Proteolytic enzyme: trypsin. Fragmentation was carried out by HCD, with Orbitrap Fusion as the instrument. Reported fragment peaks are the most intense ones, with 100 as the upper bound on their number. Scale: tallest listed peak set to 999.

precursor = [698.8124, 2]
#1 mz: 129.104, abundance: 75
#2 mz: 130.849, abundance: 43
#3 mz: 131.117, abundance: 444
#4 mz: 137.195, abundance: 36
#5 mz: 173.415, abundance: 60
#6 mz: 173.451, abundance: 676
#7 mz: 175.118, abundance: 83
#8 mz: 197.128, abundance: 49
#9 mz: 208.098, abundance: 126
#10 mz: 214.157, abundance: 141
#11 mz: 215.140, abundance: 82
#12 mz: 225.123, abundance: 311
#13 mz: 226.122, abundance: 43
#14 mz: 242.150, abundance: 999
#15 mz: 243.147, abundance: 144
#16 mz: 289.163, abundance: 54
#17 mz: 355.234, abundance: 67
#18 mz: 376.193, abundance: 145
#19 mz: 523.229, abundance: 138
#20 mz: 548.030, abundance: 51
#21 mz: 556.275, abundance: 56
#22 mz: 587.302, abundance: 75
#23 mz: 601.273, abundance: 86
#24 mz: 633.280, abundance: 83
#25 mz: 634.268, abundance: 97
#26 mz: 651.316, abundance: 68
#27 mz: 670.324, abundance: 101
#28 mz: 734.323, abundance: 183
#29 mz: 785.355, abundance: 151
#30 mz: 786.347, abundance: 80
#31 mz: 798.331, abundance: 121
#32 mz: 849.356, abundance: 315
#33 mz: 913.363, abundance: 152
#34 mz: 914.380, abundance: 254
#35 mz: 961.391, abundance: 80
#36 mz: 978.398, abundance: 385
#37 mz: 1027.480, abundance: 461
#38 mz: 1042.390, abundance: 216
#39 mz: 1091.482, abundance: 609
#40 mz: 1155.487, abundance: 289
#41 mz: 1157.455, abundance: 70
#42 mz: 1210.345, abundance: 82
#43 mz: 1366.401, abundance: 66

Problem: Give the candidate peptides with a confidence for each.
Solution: LQLEDM(ox)QM(ox)SNR (99%)

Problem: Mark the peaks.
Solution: 175.118 (y1), 214.157 (a2), 225.123 (b2-NH3), 242.150 (b2), 289.163 (y2), 355.234 (b3), 376.193 (y3), 523.229 (y4), 633.280 (y5-H2O), 634.268 (y5-NH3), 734.323 (y6-CH4SO), 798.331 (y6), 849.356 (y7-CH4SO), 913.363 (y7), 978.398 (y8-CH4SO), 1042.390 (y8), 1091.482 (y9-CH4SO), 1155.487 (y9)

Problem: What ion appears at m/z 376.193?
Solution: m/z 376.193, ion y3, the last 3 residues (SNR), charge 1+.

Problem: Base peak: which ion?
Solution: At m/z 242.150: b2, corresponding to the first 2 residues (LQ), charge 1+.